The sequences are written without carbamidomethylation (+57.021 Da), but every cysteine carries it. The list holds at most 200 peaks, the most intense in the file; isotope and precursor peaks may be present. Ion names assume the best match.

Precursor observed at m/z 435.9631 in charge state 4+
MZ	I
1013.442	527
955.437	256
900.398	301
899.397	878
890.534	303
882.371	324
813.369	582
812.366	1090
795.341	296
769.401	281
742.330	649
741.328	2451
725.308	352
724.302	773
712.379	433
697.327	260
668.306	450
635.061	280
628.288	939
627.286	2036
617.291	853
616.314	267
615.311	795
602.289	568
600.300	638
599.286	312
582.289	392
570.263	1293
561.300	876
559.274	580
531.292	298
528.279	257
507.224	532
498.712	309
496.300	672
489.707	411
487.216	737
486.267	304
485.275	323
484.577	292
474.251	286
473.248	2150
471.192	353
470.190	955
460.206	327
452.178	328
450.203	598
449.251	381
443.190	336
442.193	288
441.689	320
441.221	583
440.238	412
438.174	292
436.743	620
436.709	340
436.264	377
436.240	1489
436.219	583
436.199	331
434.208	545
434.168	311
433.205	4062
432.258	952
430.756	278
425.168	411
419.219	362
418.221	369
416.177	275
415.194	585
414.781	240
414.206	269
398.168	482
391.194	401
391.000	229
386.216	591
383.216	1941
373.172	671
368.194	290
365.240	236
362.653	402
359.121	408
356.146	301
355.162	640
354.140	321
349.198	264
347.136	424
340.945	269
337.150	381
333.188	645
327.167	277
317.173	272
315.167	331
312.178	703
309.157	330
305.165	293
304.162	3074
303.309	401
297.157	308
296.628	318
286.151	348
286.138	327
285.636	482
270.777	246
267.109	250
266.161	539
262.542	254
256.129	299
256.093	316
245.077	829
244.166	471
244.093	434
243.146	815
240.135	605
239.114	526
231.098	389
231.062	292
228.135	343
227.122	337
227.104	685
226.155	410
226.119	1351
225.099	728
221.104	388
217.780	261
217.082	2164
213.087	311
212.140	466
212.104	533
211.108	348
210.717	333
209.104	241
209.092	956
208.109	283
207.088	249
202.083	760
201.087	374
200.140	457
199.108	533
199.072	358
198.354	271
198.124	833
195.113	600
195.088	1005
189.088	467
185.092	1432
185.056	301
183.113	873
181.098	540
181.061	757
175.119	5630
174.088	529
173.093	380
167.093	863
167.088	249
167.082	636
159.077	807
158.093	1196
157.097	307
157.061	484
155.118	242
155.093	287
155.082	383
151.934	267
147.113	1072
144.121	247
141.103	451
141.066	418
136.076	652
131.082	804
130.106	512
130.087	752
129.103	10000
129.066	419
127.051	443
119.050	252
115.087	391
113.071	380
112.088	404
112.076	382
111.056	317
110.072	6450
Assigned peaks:
175.119 y1
304.162 y2
433.205 y3
570.263 y4
285.636 y4++
627.286 y5
741.328 y6
812.366 y7
899.397 y8
450.203 y8++
1013.442 y9
507.224 y9++
373.172 b3
487.216 b4
615.311 b5
391.194 b11+++
158.093 y1-NH3
286.151 y2-H2O
415.194 y3-H2O
416.177 y3-NH3
724.302 y6-NH3
362.653 y6-NH3++
795.341 y7-NH3
882.371 y8-NH3
441.689 y8-NH3++
498.712 y9-NH3++
226.119 b2-H2O
227.104 b2-NH3
355.162 b3-H2O
356.146 b3-NH3
470.190 b4-NH3
131.082 int(SA-CO)
141.066 int(SA-H2O)
159.077 int(SA)
167.093 int(GH-CO)
174.088 int(NS-CO)
195.088 int(GH)
200.140 int(LN-CO)
202.083 int(NS)
217.082 int(DE-CO)
228.135 int(LN)
239.114 int(HE-CO)
243.146 int(NK)
244.093 int(EN)
245.077 int(DE)
267.109 int(HE)
297.157 int(LNS-H2O)
315.167 int(LNS)
359.121 int(DEN)
438.174 int(NGHE)
485.275 int(ENKL)
110.072 H immonium
112.088 R-NH3 immonium
227.122 b2-H2O 13C
286.138 y4++ 13C
305.165 y2 13C
434.208 y3 13C
442.193 y8-NH3++ 13C
471.192 b4-NH3 13C
616.314 b5 13C
628.288 y5 13C
725.308 y6-NH3 13C
742.330 y6 13C
813.369 y7 13C
900.398 y8 13C
Leading candidate: KDENKLNSANGHEER
Match probability: 99%
PTMs: none | Molecular formula: C69H113N25O28 | Error: +2.6 ppm | Explained intensity: 48% | Bond coverage: 12 of 14 | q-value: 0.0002 | Organism: Mus musculus | Observed mass: 1739.823 Da | Order taken from the database: K1-E3

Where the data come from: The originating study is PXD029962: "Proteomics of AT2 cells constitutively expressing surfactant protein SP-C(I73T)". The specimen is from Mus musculus. Sample details: strain: C57BL/6J; material: isolated lung alveolar type 2 cells; genotype: Sftpc I73T knock-in with Emc3 deletion in AT2 cells (I73T/CreERT;Emc3 flox/flox). Proteolysis: trypsin. Fragmentation: HCD; instrument: Q Exactive HF.